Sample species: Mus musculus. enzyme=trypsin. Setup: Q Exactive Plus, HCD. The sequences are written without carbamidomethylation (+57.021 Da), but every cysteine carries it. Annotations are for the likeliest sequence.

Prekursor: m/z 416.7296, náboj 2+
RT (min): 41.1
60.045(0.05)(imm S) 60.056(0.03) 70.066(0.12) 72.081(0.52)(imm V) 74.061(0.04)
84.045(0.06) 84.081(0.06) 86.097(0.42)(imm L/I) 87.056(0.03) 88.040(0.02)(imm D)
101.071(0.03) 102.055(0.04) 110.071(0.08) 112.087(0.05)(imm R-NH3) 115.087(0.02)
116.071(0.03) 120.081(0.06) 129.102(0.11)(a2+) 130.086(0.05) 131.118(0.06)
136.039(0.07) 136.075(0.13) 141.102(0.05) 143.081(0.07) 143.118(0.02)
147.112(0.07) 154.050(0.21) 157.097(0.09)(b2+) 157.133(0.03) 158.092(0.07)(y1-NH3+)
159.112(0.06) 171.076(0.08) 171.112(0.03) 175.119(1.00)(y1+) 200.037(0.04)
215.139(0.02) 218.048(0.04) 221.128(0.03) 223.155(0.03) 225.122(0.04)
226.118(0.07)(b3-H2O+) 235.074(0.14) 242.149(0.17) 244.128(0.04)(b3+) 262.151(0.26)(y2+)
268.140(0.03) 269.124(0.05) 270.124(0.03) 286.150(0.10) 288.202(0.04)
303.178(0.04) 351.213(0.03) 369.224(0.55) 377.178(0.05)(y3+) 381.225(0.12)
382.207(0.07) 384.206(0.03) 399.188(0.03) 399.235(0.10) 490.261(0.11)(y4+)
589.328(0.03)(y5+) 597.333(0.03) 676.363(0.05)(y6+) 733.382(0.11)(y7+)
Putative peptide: VGSVLDSR (0.99)
Formula: C34H61N11O13
Error: -0.5 ppm
Intensity explained: 48%
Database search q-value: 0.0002
Source protein: DmX-like protein 2 (Dmxl2, Q8BPN8)
Position in protein: 1132-1139
Taxon: Mus musculus
Residues the ladder does not order: none